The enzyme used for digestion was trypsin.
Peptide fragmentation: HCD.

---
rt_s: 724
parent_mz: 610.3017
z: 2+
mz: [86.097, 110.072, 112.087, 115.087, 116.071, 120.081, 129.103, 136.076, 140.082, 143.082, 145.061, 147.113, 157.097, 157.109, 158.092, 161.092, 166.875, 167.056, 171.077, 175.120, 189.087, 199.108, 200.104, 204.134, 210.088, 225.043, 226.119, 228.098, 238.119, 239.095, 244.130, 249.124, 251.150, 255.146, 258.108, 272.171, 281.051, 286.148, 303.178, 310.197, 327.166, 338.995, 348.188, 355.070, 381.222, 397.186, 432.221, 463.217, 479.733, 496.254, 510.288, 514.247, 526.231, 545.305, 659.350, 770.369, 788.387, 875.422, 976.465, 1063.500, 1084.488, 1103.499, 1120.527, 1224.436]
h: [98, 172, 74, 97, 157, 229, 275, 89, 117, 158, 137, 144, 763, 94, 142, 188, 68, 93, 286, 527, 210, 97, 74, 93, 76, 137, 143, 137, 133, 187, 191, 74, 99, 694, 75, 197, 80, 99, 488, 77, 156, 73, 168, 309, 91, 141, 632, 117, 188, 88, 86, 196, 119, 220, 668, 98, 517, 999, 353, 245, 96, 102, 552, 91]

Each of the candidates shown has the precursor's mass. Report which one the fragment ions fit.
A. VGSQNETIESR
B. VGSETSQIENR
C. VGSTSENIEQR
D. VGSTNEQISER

Which one? C, VGSTSENIEQR. The matched b and y ions number 6 for A, 7 for B, 12 for C and 7 for D.

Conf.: 99%
Peak assignments: y7 = 875.422, b2 = 157.097, y5 = 659.350, y3 = 432.221, y10 = 1120.527, y1 = 175.120, b8 = 788.387, y2 = 303.178, y8 = 976.465, internal ST-H2O = 171.077, a2 = 129.103, y9 = 1063.500, y4 = 545.305, internal ST = 189.087, b3 = 244.130, y8-H2O^2 = 479.733, internal ST-CO = 161.092, b4-H2O = 327.166, b3-H2O = 226.119, y1-NH3 = 158.092, internal GS = 145.061, y10-NH3 = 1103.499, y2-NH3 = 286.148, b8-H2O = 770.369, L/I immonium = 86.097, y1-H2O = 157.109, internal EQ = 258.108, R-NH3 immonium = 112.087